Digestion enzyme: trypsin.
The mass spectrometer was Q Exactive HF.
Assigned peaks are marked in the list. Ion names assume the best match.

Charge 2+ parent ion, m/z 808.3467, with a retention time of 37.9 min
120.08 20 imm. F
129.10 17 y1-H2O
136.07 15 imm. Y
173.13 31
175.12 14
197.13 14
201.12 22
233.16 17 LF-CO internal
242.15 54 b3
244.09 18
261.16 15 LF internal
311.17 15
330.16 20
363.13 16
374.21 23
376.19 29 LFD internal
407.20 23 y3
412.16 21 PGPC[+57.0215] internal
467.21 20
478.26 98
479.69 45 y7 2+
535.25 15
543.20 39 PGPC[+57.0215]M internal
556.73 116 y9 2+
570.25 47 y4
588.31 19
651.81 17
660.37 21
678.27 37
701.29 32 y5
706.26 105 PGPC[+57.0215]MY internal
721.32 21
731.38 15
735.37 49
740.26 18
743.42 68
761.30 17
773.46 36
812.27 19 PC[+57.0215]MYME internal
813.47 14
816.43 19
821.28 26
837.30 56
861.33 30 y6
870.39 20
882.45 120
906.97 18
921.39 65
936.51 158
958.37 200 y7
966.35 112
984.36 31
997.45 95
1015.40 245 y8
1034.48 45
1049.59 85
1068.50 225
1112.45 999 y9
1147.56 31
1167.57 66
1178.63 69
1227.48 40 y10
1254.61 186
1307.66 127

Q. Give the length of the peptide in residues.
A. The peptide has 14 residues.

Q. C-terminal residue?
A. Lysine, symbol K.

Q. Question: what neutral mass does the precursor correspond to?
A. Neutral mass = 2 × (m/z − 1.00728) = 1614.679 Da.

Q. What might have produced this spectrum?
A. GALFDPGPC[+57.0215]MYMEK - very high

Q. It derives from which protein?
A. Fructose-bisphosphatase (PPAR00522_LOCUS13262, A0A7S0V5S2, Polytomella parva), residues 85 to 98.

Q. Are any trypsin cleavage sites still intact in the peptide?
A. No missed sites.

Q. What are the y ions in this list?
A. y3, y4, y5, y6, y7, y8, y9 and y10.